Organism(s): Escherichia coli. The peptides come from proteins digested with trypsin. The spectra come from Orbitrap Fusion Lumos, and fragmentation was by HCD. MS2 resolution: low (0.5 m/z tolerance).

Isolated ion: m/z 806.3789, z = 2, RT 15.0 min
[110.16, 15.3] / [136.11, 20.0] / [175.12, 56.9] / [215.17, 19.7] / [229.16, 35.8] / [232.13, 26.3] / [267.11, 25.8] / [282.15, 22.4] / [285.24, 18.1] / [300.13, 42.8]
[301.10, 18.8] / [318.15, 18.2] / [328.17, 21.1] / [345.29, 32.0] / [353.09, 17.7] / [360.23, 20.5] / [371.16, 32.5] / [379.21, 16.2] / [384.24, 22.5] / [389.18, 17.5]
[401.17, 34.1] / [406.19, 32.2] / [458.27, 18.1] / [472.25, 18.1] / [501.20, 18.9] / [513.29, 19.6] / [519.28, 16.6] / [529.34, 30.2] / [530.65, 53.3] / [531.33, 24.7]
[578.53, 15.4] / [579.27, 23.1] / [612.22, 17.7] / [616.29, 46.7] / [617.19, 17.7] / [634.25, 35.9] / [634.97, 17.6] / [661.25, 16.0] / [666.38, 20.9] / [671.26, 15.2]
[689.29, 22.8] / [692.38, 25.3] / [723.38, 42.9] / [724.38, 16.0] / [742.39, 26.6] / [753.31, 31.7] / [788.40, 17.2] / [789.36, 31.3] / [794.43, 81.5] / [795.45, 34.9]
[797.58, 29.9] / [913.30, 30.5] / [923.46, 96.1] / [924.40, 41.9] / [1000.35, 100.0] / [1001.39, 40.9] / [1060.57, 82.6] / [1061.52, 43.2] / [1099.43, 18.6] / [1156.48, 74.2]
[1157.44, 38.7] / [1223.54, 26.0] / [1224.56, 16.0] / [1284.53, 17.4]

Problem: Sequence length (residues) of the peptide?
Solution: Length: 15 residues.

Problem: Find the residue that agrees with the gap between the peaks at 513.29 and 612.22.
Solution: Observed difference: 98.93. Matching residue: valine (V). Residue mass: 99.07.

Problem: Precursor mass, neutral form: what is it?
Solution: Take the m/z, subtract 1.00728, multiply what remains by 2, and you get 1610.743 Da.

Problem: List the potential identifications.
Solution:
1. IDVQGVSC(cam)HGSAPER: very high

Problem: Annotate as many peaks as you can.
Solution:
immonium H 110.16
y1 175.12
b2 229.16
a3 300.13
b3 328.17
y3-NH3 384.24
y3 401.17
y4 472.25
y9 2+ 501.20
b5 513.29
b6 612.22
y6 616.29
y6 iso1 617.19
y13 2+ 692.38
y7 753.31
precursor-H2O 2+ 797.58
y8 913.30
y9 1000.35
y9 iso1 1001.39
y10 1099.43
y11 1156.48
y11 iso1 1157.44
y12 1284.53